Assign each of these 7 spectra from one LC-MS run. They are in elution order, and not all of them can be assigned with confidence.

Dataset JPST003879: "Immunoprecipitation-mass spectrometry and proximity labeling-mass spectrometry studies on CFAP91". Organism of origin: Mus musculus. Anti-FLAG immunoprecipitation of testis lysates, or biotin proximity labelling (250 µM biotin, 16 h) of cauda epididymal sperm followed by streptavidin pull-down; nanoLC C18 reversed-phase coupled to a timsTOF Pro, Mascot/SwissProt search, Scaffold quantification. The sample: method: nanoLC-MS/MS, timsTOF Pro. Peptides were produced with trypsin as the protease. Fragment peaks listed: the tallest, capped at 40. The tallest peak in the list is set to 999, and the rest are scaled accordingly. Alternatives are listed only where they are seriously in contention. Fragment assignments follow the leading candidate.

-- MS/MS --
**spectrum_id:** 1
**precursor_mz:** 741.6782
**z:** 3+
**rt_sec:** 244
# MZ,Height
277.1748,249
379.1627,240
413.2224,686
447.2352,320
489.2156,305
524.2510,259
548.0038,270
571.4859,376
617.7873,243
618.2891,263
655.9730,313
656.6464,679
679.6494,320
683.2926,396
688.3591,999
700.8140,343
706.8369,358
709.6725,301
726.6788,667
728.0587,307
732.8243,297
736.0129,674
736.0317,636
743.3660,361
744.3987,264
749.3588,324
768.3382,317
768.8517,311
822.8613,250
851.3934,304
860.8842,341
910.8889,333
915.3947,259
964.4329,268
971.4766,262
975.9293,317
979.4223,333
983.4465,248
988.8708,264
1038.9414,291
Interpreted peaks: none made
Sequences that fit: no reliable match

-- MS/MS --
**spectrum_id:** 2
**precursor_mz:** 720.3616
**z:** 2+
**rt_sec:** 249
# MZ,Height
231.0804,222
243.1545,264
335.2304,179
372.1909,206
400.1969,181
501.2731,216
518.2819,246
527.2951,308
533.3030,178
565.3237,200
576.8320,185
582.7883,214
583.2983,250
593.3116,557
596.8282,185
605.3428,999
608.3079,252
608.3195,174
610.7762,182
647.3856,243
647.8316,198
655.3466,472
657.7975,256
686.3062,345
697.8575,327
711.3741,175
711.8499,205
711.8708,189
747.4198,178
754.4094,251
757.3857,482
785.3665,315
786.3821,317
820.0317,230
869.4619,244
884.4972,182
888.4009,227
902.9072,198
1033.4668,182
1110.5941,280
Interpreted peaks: y4 518.2819, y5 655.3466, y6 754.4094, y8(2+) 527.2951, y9 1110.5941, y10(2+) 605.3428, b6 686.3062, b7 785.3665, b10(2+) 582.7883, y10-NH3(2+) 596.8282, b9-H2O 1033.4668, a7 757.3857, precursor-NH3(2+) 711.8499
Sequences that fit:
1. DDVGK(cam)NVHELEK | 0.65

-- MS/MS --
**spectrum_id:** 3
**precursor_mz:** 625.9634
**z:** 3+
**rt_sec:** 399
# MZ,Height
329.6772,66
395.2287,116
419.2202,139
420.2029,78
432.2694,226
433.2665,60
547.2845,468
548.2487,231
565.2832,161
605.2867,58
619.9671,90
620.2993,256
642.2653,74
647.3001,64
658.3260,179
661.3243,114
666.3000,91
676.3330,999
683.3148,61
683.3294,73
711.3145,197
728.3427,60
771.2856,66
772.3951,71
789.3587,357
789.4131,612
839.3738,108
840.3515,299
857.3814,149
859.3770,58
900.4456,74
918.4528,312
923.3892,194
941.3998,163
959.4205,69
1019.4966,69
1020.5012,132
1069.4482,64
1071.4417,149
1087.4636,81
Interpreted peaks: y4 547.2845, y5 676.3330, y6 789.4131, y7 918.4528, y8 1019.4966, y12(2+) 789.3587, b4 565.2832, b5 728.3427, b6 857.3814, b8 1087.4636, y5-H2O 658.3260, y6-NH3 772.3951, y7-H2O 900.4456, y10-H2O(2+) 647.3001, b4-NH3 548.2487, b5-NH3 711.3145, b6-H2O 839.3738, b6-NH3 840.3515, b7-NH3 941.3998, b8-H2O 1069.4482, precursor-H2O(3+) 619.9671
Sequences that fit:
1. (cam)-QLHEYETELEDERK | 0.65

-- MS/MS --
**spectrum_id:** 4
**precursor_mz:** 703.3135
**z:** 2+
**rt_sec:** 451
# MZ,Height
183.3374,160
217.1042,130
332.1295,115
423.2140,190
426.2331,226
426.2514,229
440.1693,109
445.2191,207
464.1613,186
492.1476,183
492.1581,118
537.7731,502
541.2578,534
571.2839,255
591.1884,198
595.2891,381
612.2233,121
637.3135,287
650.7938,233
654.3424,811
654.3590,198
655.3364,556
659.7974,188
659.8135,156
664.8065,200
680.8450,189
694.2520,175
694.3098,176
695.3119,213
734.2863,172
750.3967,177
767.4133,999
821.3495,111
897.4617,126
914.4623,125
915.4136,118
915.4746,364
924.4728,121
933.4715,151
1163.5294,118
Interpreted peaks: y3 426.2331, y4 541.2578, y5 654.3424, y8(2+) 537.7731, y9(2+) 595.2891, y10(2+) 659.7974, b4 492.1476, y5-NH3 637.3135, y6-NH3 750.3967, y7-NH3 897.4617, y10-H2O(2+) 650.7938, b6-H2O 734.2863, precursor-H2O(2+) 694.3098
Sequences that fit:
1. SEDC(cam)FILDH(cam)GR | 0.70

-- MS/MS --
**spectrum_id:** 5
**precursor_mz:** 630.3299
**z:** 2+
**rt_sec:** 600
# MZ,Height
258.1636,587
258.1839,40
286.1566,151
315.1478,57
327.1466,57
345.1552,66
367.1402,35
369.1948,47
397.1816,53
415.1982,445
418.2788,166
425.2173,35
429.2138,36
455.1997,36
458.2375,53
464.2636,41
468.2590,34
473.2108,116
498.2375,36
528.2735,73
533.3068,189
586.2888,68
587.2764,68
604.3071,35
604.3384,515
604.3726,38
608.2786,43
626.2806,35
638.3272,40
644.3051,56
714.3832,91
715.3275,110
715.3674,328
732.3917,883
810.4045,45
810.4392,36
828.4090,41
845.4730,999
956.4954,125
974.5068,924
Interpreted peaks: y6 604.3384, y7 732.3917, y8 845.4730, y9 974.5068, b4 528.2735, y7-H2O 714.3832, y7-NH3 715.3674, y9-H2O 956.4954
Sequences that fit:
1. (cam)-DLELQADSAIK | 0.25
2. D(cam)LELQADSAIK | 0.10

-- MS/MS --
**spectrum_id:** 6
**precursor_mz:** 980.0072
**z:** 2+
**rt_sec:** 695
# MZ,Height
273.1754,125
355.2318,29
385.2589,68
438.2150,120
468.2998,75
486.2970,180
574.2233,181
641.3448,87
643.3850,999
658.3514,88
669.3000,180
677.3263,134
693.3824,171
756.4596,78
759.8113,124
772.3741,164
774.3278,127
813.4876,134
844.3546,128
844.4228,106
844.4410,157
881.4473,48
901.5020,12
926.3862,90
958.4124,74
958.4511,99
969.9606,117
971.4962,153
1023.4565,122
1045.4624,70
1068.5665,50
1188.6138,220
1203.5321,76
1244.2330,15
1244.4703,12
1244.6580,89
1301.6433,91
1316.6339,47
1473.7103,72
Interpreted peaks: y6 643.3850, y7 756.4596, y8 813.4876, y13 1244.6580, y16 1473.7103, y18(2+) 844.4228, b4 486.2970, b6 658.3514, b8 772.3741, b10 958.4511, b11 1045.4624, b13 1203.5321, b14 1316.6339, precursor-NH3(2+) 971.4962
Sequences that fit:
1. (cam)-TLLTGDGGGESTGLPLTQGK | 0.40

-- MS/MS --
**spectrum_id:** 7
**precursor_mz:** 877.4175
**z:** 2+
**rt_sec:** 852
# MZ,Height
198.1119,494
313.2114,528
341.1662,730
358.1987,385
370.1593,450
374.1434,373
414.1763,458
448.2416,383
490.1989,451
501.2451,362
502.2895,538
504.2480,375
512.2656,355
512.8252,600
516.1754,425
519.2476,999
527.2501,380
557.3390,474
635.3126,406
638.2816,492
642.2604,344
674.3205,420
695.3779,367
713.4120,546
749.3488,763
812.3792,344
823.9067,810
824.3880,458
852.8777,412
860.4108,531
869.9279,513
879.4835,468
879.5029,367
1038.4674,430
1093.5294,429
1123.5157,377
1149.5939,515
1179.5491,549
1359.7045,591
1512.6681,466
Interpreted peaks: y4 519.2476, y6 749.3488, y10 1179.5491, y13 1512.6681, b4 504.2480, y14-NH3(2+) 812.3792
Sequences that fit:
1. LQDFASTIEVME(cam)EGK | 0.15
2. LQDFASTIEVMEE(cam)GK | 0.15
3. LQDFASTIEVM(cam)EEGK | 0.10